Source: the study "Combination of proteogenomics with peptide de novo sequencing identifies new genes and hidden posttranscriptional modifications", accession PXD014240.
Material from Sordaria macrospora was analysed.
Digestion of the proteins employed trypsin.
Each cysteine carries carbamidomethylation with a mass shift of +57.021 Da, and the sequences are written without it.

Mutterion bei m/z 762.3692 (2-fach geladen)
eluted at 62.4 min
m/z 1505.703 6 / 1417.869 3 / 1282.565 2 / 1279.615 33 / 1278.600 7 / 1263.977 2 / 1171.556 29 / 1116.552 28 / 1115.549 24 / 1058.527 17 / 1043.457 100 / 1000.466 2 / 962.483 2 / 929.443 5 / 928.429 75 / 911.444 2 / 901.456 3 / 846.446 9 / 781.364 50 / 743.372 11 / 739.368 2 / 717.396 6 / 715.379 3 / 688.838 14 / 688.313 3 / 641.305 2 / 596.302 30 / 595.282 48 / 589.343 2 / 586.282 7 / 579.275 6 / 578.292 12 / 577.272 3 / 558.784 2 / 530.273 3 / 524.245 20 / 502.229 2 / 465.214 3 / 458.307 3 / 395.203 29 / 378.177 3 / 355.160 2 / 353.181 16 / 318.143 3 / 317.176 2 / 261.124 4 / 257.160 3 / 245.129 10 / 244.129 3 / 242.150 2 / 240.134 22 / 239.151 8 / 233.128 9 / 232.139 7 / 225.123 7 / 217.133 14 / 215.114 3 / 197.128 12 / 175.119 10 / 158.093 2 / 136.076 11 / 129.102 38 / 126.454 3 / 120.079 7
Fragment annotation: 1043.46 = y8, 928.43 = y7, 781.36 = y6, 595.28 = y5, 596.30 = b5, 395.20 = y3, 1171.56 = y9, 524.25 = y4, 353.18 = b3, 197.13 = a2, 578.29 = b5-18, 743.37 = b6, 136.08 = Imm-Y, 175.12 = y1, 232.14 = y2, 586.28 = y9^2, 120.08 = Imm-F, 225.12 = b2, 579.28 = b5-17, 929.44 = b7, 901.46 = a7, 257.16 = int QK, 215.11 = y2-17, 244.13 = int KD, 577.27 = y5-18, 378.18 = y3-17, 715.38 = a6, 641.31 = y10-18^2, 158.09 = y1-17, 911.44 = b7-18, 242.15 = int IQ
Candidate sequences: {"(pyro)-QIQKDFWAEYGR": "99%"}
PTMs: cyclisation to pyroglutamate on the N-terminus
Precursor error: +2.2 ppm
Explained intensity: 64%
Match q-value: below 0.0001
Observed mass: 1522.724 Da
Order not fixed by the main ion series: Q1-I2
Likely interfering peptide: FPYGPDEQMGIIR (2+, m/z 761.87): 245.13 = b2, 458.31 = y4, 465.21 = b4, 846.45 = y7, 1058.53 = y9, 1115.55 = y10